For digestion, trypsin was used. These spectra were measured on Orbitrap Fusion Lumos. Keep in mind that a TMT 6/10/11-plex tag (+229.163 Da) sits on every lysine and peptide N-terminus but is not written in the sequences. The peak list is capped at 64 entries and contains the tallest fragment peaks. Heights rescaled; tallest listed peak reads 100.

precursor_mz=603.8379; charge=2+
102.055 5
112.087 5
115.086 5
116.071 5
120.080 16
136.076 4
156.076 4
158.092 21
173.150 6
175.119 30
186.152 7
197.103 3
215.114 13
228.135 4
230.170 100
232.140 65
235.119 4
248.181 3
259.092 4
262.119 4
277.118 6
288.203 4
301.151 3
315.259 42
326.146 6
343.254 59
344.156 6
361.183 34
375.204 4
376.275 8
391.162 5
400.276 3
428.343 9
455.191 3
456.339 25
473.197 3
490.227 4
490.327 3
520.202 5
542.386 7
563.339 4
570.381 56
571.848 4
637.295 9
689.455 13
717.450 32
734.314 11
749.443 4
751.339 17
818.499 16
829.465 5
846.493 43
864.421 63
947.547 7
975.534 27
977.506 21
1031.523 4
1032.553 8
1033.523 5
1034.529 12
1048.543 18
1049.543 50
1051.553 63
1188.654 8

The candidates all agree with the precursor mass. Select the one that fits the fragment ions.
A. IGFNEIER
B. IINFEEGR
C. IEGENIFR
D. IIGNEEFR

B, namely IINFEEGR. Matches among the b and y ions: 5 for A, 14 for B, 4 for C and 6 for D.

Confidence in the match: 99%
Ions assigned: 102.055 = imm E; 112.087 = imm R-NH3; 120.080 = imm F; 158.092 = y1-NH3; 175.119 = y1; 215.114 = y2-NH3; 228.135 = int(IN); 230.170 = tag ion; 232.140 = y2; 259.092 = int(EE); 262.119 = int(NF); 277.118 = int(FE); 315.259 = a1; 343.254 = b1; 344.156 = y3-NH3; 361.183 = y3; 375.204 = int(INF); 391.162 = int(NFE); 428.343 = a2; 456.339 = b2; 473.197 = y4-NH3; 490.227 = y4; 520.202 = int(NFEE); 542.386 = a3; 570.381 = b3; 637.295 = y5; 689.455 = a4; 717.450 = b4; 734.314 = y6-NH3; 751.339 = y6; 818.499 = a5; 829.465 = b5-NH3; 846.493 = b5; 864.421 = y7; 975.534 = b6; 1032.553 = b7